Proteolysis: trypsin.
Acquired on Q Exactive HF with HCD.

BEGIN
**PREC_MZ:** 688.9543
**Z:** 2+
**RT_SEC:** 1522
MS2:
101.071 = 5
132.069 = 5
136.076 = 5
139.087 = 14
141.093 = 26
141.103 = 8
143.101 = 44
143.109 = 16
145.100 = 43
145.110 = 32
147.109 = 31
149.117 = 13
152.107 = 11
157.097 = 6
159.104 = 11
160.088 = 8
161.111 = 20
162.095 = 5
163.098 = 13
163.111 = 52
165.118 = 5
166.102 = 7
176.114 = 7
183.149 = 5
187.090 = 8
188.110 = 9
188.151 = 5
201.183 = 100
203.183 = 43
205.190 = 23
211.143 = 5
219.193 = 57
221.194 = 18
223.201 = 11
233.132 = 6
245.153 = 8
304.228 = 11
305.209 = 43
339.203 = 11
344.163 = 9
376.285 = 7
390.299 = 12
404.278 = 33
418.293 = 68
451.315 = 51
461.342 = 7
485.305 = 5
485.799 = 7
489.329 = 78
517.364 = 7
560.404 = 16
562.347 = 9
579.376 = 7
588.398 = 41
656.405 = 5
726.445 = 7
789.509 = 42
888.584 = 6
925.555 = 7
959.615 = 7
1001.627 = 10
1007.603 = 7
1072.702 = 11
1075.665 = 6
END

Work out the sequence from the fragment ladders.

The neutral mass calculated from the precursor m/z 688.9543 and charge 2+ is 1375.894 Da.

The y ions, taken from the C-terminus, build up from water plus a proton (19.018):
y1 451.315: +432.297 = K(+304.21)
y2 579.376: +128.061 = Q
y4 789.509: +210.133 = tentatively L/I + P, order unknown
y5 888.584: +99.075 = V
y6 959.615: +71.031 = A
Gap between the last y ion and the whole peptide (MH+): 417.29 = L/I with the terminal +304.21

Beginning at a proton (1.007), read the b ions from the N-terminus:
b1 418.293: +417.286 = L/I with the terminal +304.21
b2 489.329: +71.036 = A
b3 588.398: +99.069 = V

Putting the steps together: [iTRAQ8plex]-LAV<gap 210.133>QK[iTRAQ8plex]. This is not a full sequence. Mass does not tell L from I, so L stands for either.

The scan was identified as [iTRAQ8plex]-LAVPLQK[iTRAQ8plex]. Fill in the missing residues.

210.133 = PL (calculated 210.137)
Whole peptide: calculated 1375.901 Da, measured 1375.894.

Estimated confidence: 0.95
Interpreted peaks: y1 +K[iTRAQ8plex] 451.32, y2 +Q 579.38, y4 +PL 789.51, y5 +V 888.58, y6 +A 959.62, b1 +[iTRAQ8plex]-L 418.29, b2 +A 489.33, b3 +V 588.40, y2-NH3 562.35, a1 390.30, a2 461.34, a3 560.40, PLQ internal 339.20, imm(Q) 101.07, tag ion 305.21